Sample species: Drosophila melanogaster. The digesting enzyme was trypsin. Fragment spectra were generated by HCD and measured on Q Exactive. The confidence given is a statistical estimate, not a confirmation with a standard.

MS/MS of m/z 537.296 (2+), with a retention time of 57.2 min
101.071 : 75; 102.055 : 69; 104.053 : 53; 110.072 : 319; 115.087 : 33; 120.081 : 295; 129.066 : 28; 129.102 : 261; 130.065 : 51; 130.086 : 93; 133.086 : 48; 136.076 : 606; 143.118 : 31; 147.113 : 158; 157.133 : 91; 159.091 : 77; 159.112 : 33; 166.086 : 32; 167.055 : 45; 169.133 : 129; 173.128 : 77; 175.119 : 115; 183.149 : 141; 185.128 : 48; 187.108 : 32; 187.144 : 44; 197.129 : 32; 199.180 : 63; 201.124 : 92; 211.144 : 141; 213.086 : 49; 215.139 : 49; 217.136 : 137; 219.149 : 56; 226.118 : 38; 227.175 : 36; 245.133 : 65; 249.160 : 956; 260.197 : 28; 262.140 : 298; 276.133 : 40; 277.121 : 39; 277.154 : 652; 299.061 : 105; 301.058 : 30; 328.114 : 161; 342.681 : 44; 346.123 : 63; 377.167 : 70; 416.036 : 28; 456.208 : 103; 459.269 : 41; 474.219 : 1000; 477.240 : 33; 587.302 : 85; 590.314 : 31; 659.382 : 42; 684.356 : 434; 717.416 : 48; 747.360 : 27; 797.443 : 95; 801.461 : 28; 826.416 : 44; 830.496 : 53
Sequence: IYIPLPDDK 0.99
PTMs: none
Elemental formula: C51H80N10O15
Calculated monoisotopic mass: 1072.5805 Da
Backbone bonds with an ion: 7 of 8
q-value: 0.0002
Precursor neutral mass: 1072.577 Da
Peptide ends: one end was not made by the enzyme
Peak labels: 474.219 [y4], 249.160 [a2], 277.154 [b2], 136.076 [Y immonium], 684.356 [y6], 262.140 [y2], 129.102 [y1-H2O], 328.114 [PDD internal], 147.113 [y1], 211.144 [IP internal], 183.149 [IP-CO internal], 456.208 [y4-H2O], 797.443 [y7], 130.086 [y1-NH3], 587.302 [y5], 377.167 [y3], 213.086 [PD internal], 342.681 [y6(2+)]